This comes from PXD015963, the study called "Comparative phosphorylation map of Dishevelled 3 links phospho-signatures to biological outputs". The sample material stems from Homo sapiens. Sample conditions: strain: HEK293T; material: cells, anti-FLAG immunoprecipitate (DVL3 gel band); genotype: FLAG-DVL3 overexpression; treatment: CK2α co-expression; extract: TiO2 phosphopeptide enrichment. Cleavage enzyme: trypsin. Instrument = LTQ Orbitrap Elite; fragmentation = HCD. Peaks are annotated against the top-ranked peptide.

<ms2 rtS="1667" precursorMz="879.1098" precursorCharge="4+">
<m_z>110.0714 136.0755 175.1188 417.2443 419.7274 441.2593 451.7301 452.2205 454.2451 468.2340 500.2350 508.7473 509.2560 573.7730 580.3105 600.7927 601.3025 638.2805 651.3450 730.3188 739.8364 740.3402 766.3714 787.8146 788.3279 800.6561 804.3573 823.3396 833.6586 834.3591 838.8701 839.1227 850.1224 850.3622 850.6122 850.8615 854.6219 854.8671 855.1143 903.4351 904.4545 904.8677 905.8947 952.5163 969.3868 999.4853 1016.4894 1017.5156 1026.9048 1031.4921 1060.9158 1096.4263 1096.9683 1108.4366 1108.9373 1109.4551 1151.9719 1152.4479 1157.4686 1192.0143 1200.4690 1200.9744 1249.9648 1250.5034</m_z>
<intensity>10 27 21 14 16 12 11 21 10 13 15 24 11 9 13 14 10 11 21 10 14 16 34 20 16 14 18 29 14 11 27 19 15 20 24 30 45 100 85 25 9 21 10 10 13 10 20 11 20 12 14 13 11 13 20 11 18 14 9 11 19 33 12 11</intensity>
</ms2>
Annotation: y1 = 175.1188 | y3 = 417.2443 | y4 = 580.3105 | y5 = 651.3450 | y6 = 766.3714 | y7 = 903.4351 | y7 2+ = 452.2205 | y8 = 1031.4921 | y10 2+ = 638.2805 | b4 = 441.2593 | b8 2+ = 451.7301 | b9 = 1016.4894 | b9 2+ = 508.7473 | b11 2+ = 600.7927 | b13 2+ = 739.8364 | b14 2+ = 804.3573 | y12-H3PO4 2+ = 730.3188 | y13-H3PO4 2+ = 787.8146 | y14-H3PO4 2+ = 823.3396 | y15-H3PO4 2+ = 904.8677 | y16-H3PO4 2+ = 969.3868 | y17-H3PO4 2+ = 1026.9048 | y18-H3PO4 2+ = 1108.4366 | y19-H3PO4 2+ = 1151.9719 | y20-H3PO4 2+ = 1200.4690 | b9-NH3 2+ = 500.2350 | precursor-H3PO4 4+ = 854.6219 | immonium H = 110.0714 | immonium Y = 136.0755 | b13 2+ isotope = 740.3402 | precursor-H3PO4 4+ isotope = 854.8671 | precursor-H3PO4 4+ 2nd isotope = 855.1143 | y18-H3PO4 2+ isotope = 1108.9373 | y20-H3PO4 2+ isotope = 1200.9744
Possible identities:
  NRGLKEGM(+15.99)NPSYDEYADS(+79.97)DEDQHDAYLER (prob. 0.99)
Chemical formula: C142H210N41O60PS
Monoisotopic mass: 3512.4100 Da
Share of listed intensity explained: 66%
Source protein: FACT complex subunit SSRP1 (SSRP1, Q08945)
Location: 427-455
Taxon: Homo sapiens
Order not fixed by the main ion series: N1-L4, K5-M8, P10-S11, Y12-D13, Y15-D19, E20-D21, L27-E28